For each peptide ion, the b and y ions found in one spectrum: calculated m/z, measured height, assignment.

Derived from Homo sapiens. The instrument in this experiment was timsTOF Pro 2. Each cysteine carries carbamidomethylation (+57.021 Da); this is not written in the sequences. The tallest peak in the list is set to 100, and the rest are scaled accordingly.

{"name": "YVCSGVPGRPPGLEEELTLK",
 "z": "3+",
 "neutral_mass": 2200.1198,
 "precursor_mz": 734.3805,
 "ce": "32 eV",
 "mz": [768.425,423.170,970.001,889.986,666.292,976.467,846.470,817.959,567.223],
 "intensity": [100,67,56,49,45,44,36,30,19],
 "assignment": ["y14++","b3","y18++","y17++","b6","b9","y16++","y15++","b5"]}

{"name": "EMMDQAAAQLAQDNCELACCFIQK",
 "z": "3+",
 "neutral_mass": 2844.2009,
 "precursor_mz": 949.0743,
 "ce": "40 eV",
 "mz": [848.328,388.255,1160.507,926.422,935.418,535.324,878.876,855.385,1070.485,635.216,843.358,999.448,706.253,777.291,1039.506,1089.470,1288.566],
 "intensity": [100,94,90,88,71,70,66,59,59,58,49,44,42,42,34,34,21],
 "assignment": ["b8","y3","b11","y7","y15++","y4","y14++","y6","y18++","b5","y13++","y16++","b6","b7","y8","b10","b12"]}

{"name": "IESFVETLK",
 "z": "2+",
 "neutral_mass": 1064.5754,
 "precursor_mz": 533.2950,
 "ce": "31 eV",
 "mz": [823.456,243.134,361.245,736.424,260.197,490.287,589.356,952.499],
 "intensity": [100,64,51,50,38,38,30,19],
 "assignment": ["y7","b2","y3","y6","y2","y4","y5","y8"]}

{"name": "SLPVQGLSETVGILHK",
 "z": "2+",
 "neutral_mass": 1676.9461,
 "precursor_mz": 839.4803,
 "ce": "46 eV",
 "mz": [983.552,1153.658,284.172,397.256,1096.636,582.325,1281.716,1477.837,397.245,567.361,767.477,896.520,1281.705],
 "intensity": [100,89,88,86,72,71,65,65,59,53,34,21,8],
 "assignment": ["y9","y11","y2","y3","y10","b6","y12","y14","b4","y5","y7","y8","b13"]}

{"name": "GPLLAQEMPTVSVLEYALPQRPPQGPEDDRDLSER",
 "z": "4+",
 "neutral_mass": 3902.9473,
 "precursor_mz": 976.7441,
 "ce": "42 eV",
 "mz": [391.194,840.428,381.250,452.287,580.345,504.278,709.388,757.348],
 "intensity": [100,87,86,76,61,52,49,15],
 "assignment": ["y3","b8","b4","b5","b6","y4","b7","y13++"]}

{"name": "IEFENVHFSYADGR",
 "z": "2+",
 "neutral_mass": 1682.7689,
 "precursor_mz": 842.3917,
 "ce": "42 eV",
 "mz": [347.167,668.300,1165.538,581.268,815.368,1103.516,952.427,732.356,1051.496,1294.581,1570.692,869.415],
 "intensity": [100,56,53,45,33,33,30,27,25,25,25,23],
 "assignment": ["y3","y6","y10","y5","y7","b9","y8","b6","y9","y11","y13","b7"]}

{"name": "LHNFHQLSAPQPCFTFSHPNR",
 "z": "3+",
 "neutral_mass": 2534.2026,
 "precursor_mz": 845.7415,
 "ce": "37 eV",
 "mz": [512.262,631.790,573.296,289.162,839.401,637.325,365.193,1005.490,524.770,445.735,685.852,779.865,858.422,1273.644,744.346,649.320,1145.585,386.215,777.379,1262.573,890.463,523.274,610.306,1012.481,1048.532,757.374,1165.521,1143.037],
 "intensity": [100,96,73,72,68,65,62,60,59,57,55,55,54,54,48,46,46,43,41,38,30,24,20,14,14,14,6,5],
 "assignment": ["b4","y10++","b10++","y2","b14++","b11++","b3","y8","b9++","b7++","b12++","y13++","y7","b11","y12++","b5","b10","y3","b6","y10","b7","y4","y5","y17++","b9","y6","y9","y19++"]}

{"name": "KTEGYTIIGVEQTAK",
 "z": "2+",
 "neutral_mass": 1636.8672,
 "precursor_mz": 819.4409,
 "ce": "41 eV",
 "mz": [906.493,319.198,732.389,680.325,958.557,359.193,1408.732,576.299,963.515,675.367,1509.780,1420.732,1191.626,579.277,845.473,416.214,793.409,1059.604],
 "intensity": [100,88,88,82,72,71,51,51,49,47,47,36,31,27,26,23,22,17],
 "assignment": ["b8","y3","y7","b6","y9","b3","y13","y5","b9","y6","y14","b13","b11","b5","y8","b4","b7","y10"]}

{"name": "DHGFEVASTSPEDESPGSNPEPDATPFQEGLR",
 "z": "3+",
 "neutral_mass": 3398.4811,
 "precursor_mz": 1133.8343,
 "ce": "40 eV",
 "mz": [972.398,1227.004,1191.486,915.377,474.267,615.809,906.432,1136.504,1031.443,1230.611,1071.982,1407.639,949.948,1279.070,345.224,586.226,947.495,602.326,846.447,685.294,785.878,756.331,1257.538,1085.446,829.394,728.857,944.411,1322.586,1185.030,1128.496,1018.532,1570.750,751.307],
 "intensity": [100,80,74,65,62,62,59,58,56,54,51,45,45,41,40,40,39,37,35,34,33,33,30,30,28,27,25,25,24,21,19,17,4],
 "assignment": ["b19++","b24++","b23++","b18++","y4","y11++","y17++","y21++","b10","y11","y20++","y27++","y18++","y24++","y3","b5","y8","y5","y7","b6","y14++","b7","b12","b21++","y15++","y13++","b9","y25++","y22++","b11","y9","y14","b14++"]}

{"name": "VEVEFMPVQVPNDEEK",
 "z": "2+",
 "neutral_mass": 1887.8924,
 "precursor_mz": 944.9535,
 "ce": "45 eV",
 "mz": [604.298,735.338,832.391,520.225,457.229,731.321,1154.569,1660.789,830.389,958.448,1059.518,405.198],
 "intensity": [100,80,78,70,66,65,52,50,43,41,34,32],
 "assignment": ["b5","b6","b7","y4","b4","y6","y10","y14","y7","y8","b9","y3"]}

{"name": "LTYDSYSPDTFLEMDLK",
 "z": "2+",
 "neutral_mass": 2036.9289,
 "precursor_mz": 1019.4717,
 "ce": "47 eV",
 "mz": [748.391,635.307,1111.534,1208.587,493.229,580.261,375.224,1458.682,506.264,996.507,895.459,1295.619,830.357,1545.714,743.325],
 "intensity": [100,73,73,73,69,66,51,50,49,47,46,46,45,34,30],
 "assignment": ["y6","y5","y9","y10","b4","b5","y3","y12","y4","y8","y7","y11","b7","y13","b6"]}

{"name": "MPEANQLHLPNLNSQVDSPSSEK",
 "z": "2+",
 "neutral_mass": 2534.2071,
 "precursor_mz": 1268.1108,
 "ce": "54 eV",
 "mz": [547.272,634.304,1034.509,921.425,671.282,1063.490,1614.797,1501.713],
 "intensity": [100,100,96,83,77,77,53,24],
 "assignment": ["y5","y6","b9","b8","b6","y10","y15","y14"]}